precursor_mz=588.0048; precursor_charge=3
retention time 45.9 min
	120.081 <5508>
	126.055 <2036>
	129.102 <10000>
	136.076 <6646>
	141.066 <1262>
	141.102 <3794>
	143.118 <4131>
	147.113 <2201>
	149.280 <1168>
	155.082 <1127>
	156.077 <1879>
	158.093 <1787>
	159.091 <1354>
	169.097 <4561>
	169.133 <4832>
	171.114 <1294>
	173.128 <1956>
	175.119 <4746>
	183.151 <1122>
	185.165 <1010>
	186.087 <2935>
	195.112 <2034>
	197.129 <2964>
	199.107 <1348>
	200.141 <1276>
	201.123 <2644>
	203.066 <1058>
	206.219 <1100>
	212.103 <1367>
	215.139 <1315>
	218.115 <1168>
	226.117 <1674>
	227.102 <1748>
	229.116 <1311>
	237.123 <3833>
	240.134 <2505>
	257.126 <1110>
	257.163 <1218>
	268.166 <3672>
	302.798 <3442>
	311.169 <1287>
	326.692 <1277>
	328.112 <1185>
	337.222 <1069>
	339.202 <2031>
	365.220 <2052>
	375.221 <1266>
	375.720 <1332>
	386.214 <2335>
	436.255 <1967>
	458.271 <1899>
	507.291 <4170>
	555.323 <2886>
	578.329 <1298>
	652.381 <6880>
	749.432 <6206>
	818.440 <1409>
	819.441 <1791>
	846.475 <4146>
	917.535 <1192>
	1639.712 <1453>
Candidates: {"AVPAPVAAPAAPPPPPSVR": "99%"}
PTMs: none
Calculated mass: 1760.9937 Da
Share of listed intensity explained: 37%
Source protein: Actin cytoskeleton-regulatory complex protein END3 (NFIA_022080, A1D504)
Residues whose order the peaks leave open: A1-V2, V6-A10, P16-V18
Peak assignments:
175.12: y(1)
458.27: y(4)
555.32: y(5)
652.38: y(6)
326.69: y(6)(2+)
749.43: y(7)
375.22: y(7)(2+)
846.48: y(8)
917.54: y(9)
171.11: b(2)
268.17: b(3)
339.20: b(4)
436.26: b(5)
158.09: y(1)-NH3
257.16: y(2)-NH3
143.12: a(2)
240.13: internal-AAP
311.17: internal-AAPA
365.22: internal-VPAP
507.29: internal-PAPVAA

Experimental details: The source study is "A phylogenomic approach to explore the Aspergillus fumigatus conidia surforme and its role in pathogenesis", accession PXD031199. Recorded for this sample: material: conidial surface peptides (trypsin shaving); medium: potato dextrose agar. Proteins were subjected to digestion with trypsin. Acquisition instrument: Q Exactive HF.